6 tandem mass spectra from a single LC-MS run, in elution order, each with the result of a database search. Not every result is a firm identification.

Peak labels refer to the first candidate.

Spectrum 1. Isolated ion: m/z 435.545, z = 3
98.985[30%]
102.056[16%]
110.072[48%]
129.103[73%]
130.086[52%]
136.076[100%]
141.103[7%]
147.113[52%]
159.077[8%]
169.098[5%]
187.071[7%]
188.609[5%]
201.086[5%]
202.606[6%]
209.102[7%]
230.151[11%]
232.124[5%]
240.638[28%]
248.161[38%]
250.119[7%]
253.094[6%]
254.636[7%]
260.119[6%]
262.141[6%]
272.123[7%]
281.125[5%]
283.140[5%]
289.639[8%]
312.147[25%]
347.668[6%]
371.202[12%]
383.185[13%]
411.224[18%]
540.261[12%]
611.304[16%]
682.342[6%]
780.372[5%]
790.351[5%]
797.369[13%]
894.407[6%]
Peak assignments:
147.113: y1 +K
248.161: y2 +T
411.224: y3 +Y
540.261: y4 +E
611.304: y5 +A
682.342: y6 +A
797.369: y7 +D
371.202: b3 +[Carbamidomethyl]-NKA
254.636: b4²⁺ +H
312.147: b5²⁺ +D
347.668: b6²⁺ +A
383.185: b7²⁺ +A
894.407: b8 +E
129.103: y1-H2O
130.086: y1-NH3
230.151: y2-H2O
283.140: b2-NH3
159.077: DA-CO internal
187.071: DA internal
201.086: AE internal
209.102: AH internal
253.094: HD internal
272.123: AAE internal
102.056: immonium E
110.072: immonium H
136.076: immonium Y
ID: [Carbamidomethyl]-NKAHDAAEYTK
Confidence in the match: low
Lower-ranked matches: NK[Carbamidomethyl]AHDAAEYTK [very low]
The site of the modification is ambiguous.

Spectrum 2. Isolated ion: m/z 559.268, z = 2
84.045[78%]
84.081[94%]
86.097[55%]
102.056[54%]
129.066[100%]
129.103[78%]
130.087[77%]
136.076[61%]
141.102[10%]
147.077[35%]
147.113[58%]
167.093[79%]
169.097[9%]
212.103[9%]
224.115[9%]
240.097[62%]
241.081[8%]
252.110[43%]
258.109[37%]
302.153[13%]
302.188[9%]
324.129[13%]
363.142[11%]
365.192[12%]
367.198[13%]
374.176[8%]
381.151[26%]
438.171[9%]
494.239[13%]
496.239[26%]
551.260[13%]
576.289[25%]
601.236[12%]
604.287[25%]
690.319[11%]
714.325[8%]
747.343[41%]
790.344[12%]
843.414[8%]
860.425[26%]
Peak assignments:
147.113: y1 +K
367.198: y3 +GY
496.239: y4 +E
690.319: y5 +H[Carbamidomethyl]
747.343: y6 +G
374.176: y6²⁺
860.425: y7 +L
258.109: b2 +EQ
129.103: y1-H2O
130.087: y1-NH3
240.097: b2-H2O
241.081: b2-NH3
604.287: b5-H2O
790.344: b7-H2O
102.056: a1
224.115: GH[Carbamidomethyl]-CO internal
252.110: GH[Carbamidomethyl] internal
324.129: H[Carbamidomethyl]E internal
363.142: GH[Carbamidomethyl]E-H2O internal
365.192: LGH[Carbamidomethyl] internal
381.151: GH[Carbamidomethyl]E internal
438.171: GH[Carbamidomethyl]EG internal
494.239: LGH[Carbamidomethyl]E internal
84.045: immonium E-H2O
84.081: immonium K-NH3
86.097: immonium L/I
136.076: immonium Y
ID: EQLGH[Carbamidomethyl]EGYK
Confidence in the match: medium
Lower-ranked matches: none

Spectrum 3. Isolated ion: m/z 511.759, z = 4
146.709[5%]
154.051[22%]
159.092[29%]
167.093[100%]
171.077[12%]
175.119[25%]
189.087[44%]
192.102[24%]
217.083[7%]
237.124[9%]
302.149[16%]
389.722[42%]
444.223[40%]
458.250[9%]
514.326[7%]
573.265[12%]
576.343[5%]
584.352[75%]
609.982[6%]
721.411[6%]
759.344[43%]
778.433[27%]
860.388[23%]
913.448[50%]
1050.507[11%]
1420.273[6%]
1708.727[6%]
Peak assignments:
175.119: y1 +R
584.352: y5
778.433: y6 +H[Carbamidomethyl]
389.722: y6²⁺
458.250: y7²⁺ +H
609.982: y15³⁺
217.083: b2 +SE
189.087: a2
159.092: immonium W
ID: SEGGRIEVWDHH[Carbamidomethyl]APQLR
Confidence in the match: low
Lower-ranked matches: none

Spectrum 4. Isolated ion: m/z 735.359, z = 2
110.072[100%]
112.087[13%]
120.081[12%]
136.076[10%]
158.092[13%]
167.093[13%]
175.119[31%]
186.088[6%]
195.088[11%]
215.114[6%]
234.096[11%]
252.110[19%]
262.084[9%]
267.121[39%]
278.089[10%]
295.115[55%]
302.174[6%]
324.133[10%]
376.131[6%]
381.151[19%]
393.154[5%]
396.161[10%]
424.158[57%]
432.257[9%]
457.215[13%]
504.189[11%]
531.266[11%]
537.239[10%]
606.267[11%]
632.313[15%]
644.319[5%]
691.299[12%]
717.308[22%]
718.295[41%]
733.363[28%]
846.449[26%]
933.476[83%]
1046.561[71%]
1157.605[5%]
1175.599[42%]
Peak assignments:
175.119: y1 +R
531.266: y6
632.313: y7 +T
733.363: y8 +T
846.449: y9 +L
933.476: y10 +S
1046.561: y11 +L
1175.599: y12 +E
295.115: b3 +[Carbamyl]-GGH
424.158: b4 +E
537.239: b5 +L
158.092: y1-NH3
215.114: y2-NH3
457.215: y5-NH3
1157.605: y12-H2O
606.267: b6-H2O
267.121: a3
396.161: a4
167.093: GH-CO internal
186.088: NA internal
195.088: GH internal
302.174: SLT internal
324.133: GHE internal
110.072: immonium H
112.087: immonium R-NH3
ID: [Carbamyl]-GGHELSLTTGNAGGR
Confidence in the match: fairly high
Lower-ranked matches: none
Formula: C58H96N22O23

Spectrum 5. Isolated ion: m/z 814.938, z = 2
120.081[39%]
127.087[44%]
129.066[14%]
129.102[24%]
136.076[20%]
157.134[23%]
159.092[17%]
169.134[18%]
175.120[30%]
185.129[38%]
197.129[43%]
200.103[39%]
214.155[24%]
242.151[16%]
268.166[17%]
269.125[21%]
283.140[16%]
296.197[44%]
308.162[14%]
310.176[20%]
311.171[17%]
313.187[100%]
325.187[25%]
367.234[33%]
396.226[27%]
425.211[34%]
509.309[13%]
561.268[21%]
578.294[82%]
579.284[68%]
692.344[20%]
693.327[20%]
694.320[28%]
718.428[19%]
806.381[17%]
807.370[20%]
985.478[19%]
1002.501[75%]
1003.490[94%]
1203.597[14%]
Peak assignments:
310.176: y2 +YK
425.211: y3 +N[Deamidated]
579.284: y5 +PG
693.327: y6 +N
807.370: y7 +N
1003.490: y9 +PV
1203.597: y11 +TV
185.129: b2 +LA
313.187: b3 +Q
129.102: y1-H2O
509.309: b5-H2O
157.134: a2
269.125: NPG internal
296.197: VPV internal
311.171: PVN internal
136.076: immonium Y
ID: LAQITVPVNNPGN[Deamidated]YK
Confidence in the match: low
Lower-ranked matches: LAQITVPVNN[Deamidated]PGNYK [very low]; LAQITVPVN[Deamidated]NPGNYK [very low]
The site of the modification is ambiguous.

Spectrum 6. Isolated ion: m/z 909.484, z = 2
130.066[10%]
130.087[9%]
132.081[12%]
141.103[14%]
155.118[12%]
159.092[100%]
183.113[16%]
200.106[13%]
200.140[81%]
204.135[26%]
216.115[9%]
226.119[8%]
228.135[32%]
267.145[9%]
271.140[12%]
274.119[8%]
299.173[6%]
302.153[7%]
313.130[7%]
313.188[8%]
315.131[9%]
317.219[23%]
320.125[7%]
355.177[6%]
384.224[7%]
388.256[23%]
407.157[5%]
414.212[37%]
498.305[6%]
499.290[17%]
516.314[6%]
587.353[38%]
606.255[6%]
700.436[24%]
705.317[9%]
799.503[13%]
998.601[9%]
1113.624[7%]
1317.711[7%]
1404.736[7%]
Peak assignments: -
ID: unknown

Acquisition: This one is from Arabidopsis thaliana. The study follows Arabidopsis seed germination over 72 hours, from dry seed through 24, 36, 48, 60 and 72 hours after imbibition. It focuses on the heat-stable proteome, including late embryogenesis abundant proteins, alongside primary metabolites. Three biological replicates per time point were used for proteomics. Conditions of this sample: strain: Col-0; genotype: wild type; extract: heat-stable protein fraction. Digestion of the proteins employed trypsin. The spectra come from Q Exactive HF, and fragmentation was by HCD.